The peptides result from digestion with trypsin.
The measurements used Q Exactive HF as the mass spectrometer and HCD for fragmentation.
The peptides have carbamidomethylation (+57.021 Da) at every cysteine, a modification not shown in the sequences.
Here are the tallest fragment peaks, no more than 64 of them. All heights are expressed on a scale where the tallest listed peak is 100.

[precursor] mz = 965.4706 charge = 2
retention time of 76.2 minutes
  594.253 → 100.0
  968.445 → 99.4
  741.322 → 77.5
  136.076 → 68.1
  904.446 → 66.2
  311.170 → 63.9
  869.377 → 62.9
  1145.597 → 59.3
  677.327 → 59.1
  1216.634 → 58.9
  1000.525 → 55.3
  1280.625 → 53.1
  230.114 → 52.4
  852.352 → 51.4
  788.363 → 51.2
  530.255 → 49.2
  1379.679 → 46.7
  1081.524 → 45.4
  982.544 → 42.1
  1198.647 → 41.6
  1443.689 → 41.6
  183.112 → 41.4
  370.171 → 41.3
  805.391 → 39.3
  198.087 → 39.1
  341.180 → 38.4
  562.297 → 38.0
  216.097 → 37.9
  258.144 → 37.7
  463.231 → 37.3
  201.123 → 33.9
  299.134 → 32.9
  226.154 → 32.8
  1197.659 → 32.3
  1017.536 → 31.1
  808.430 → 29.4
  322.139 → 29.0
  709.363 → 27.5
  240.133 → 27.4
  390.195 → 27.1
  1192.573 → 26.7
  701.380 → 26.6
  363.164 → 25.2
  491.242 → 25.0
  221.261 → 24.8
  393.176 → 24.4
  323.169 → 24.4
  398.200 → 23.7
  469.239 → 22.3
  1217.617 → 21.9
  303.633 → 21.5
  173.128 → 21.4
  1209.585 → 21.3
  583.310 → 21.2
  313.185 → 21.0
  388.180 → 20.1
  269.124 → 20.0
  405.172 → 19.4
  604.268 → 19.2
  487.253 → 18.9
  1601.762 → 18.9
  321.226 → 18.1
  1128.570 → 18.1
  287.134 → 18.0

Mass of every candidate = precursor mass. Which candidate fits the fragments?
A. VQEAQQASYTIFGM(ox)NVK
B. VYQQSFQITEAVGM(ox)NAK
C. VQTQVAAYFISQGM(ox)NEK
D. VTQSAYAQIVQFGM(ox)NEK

Selected: D, VTQSAYAQIVQFGM(ox)NEK. How many b and y ions match? 0 for A, 0 for B, 3 for C and 12 for D.

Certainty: very high, 99%
Identified fragments: 136.08 -> Y immonium, 173.13 -> a(2), 183.11 -> b(2)-H2O, 201.12 -> b(2), 258.14 -> y(2)-H2O, 269.12 -> internal QSA-H2O, 287.13 -> internal QSA, 311.17 -> b(3)-H2O, 313.19 -> internal AQI, 322.14 -> internal SAY, 363.16 -> internal YAQ, 388.18 -> internal TQSA, 390.20 -> y(3), 393.18 -> internal SAYA, 398.20 -> b(4)-H2O, 469.24 -> b(5)-H2O, 487.25 -> b(5), 530.26 -> y(5)-CH4SO, 594.25 -> y(5), 677.33 -> y(6)-CH4SO, 741.32 -> y(6), 852.35 -> y(7)-NH3, 869.38 -> y(7), 904.45 -> y(8)-CH4SO, 968.45 -> y(8), 1017.54 -> y(9)-CH4SO, 1081.52 -> y(9), 1145.60 -> y(10)-CH4SO, 1192.57 -> y(10)-NH3, 1209.59 -> y(10), 1216.63 -> y(11)-CH4SO, 1280.63 -> y(11), 1443.69 -> y(12), 1601.76 -> y(14)